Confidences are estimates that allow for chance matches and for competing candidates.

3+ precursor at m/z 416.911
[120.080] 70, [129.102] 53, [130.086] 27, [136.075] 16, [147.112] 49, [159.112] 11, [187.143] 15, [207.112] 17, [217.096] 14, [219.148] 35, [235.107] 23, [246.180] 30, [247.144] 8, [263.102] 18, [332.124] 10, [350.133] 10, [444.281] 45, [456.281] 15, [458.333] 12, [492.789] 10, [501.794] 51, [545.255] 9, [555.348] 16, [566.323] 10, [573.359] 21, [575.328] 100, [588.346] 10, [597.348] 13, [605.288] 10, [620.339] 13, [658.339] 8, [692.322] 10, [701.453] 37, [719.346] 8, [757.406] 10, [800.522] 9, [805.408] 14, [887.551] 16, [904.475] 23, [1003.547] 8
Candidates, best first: {"VFDSVKDIVVK": "99%"}
PTMs: none | Formula: C58H97N13O17 | Calculated mass: 1247.7125 Da | Matched intensity: 80% | Cleavages seen: 10 of 10 | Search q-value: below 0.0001 | Protein's organism: [Clostridium] asparagiforme | Order not shown by the fragments: none
Fragment ions: 120.080: imm(F) | 129.102: y1-H2O | 130.086: y1-NH3 | 147.112: y1 | 219.148: a2 | 235.107: internal FD-CO | 246.180: y2 | 247.144: b2 | 263.102: internal FD | 332.124: internal FDS-H2O | 350.133: internal FDS | 444.281: y8++ | 456.281: internal VKDI | 458.333: y4 | 492.789: y9-H2O++ | 501.794: y9++ | 555.348: y5-H2O | 566.323: y10-H2O++ | 573.359: y5 | 575.328: y10++ | 701.453: y6 | 800.522: y7 | 887.551: y8 | 904.475: b8 | 1003.547: b9

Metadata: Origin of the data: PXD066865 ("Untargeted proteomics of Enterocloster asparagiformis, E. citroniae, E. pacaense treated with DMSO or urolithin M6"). Sample conditions: material: cell lysate; treatment: vehicle (DMSO); time: 4 h. Digested with trypsin. The instrument in this experiment was Orbitrap Fusion.